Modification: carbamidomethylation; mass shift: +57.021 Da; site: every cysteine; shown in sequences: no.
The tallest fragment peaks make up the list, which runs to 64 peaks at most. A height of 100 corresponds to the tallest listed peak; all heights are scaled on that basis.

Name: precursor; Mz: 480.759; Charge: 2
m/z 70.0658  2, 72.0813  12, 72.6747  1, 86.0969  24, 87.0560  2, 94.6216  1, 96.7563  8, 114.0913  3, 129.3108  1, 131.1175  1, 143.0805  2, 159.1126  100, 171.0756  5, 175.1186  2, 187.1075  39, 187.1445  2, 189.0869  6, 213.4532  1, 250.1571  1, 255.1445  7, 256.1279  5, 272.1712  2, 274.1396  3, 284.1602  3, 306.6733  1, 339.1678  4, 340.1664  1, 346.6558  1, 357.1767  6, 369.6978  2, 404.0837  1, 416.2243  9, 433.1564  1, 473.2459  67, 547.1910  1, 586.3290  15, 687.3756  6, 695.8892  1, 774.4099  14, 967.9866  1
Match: SVSTIGGSPR
Reliability: 0.99
Modified residues: none; Calculated monoisotopic mass: 959.5036 Da; Bond coverage: 7 of 9; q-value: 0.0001; Residues the ladder does not order: S1-V2, G7-S8
Fragment assignments:
m/z 70.0658  2 = imm. P, 72.0813  12 = imm. V, 72.6747  1 = unknown, 86.0969  24 = imm. L/I, 87.0560  2 = unknown, 94.6216  1 = unknown, 96.7563  8 = unknown, 114.0913  3 = unknown, 129.3108  1 = unknown, 131.1175  1 = unknown, 143.0805  2 = unknown, 159.1126  100 = a2, 171.0756  5 = internal ST-H2O, 175.1186  2 = y1, 187.1075  39 = b2, 187.1445  2 = unknown, 189.0869  6 = internal ST, 213.4532  1 = unknown, 250.1571  1 = unknown, 255.1445  7 = y2-NH3, 256.1279  5 = b3-H2O, 272.1712  2 = y2, 274.1396  3 = b3, 284.1602  3 = unknown, 306.6733  1 = unknown, 339.1678  4 = unknown, 340.1664  1 = unknown, 346.6558  1 = unknown, 357.1767  6 = b4-H2O, 369.6978  2 = unknown, 404.0837  1 = unknown, 416.2243  9 = y4, 433.1564  1 = unknown, 473.2459  67 = y5, 547.1910  1 = unknown, 586.3290  15 = y6, 687.3756  6 = y7, 695.8892  1 = unknown, 774.4099  14 = y8, 967.9866  1 = unknown

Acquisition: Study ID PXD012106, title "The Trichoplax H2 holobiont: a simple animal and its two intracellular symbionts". Sample species: Trichoplax sp. H2. The sample: material: whole animals. Enzyme: trypsin. How were the spectra acquired? On Q Exactive, using HCD.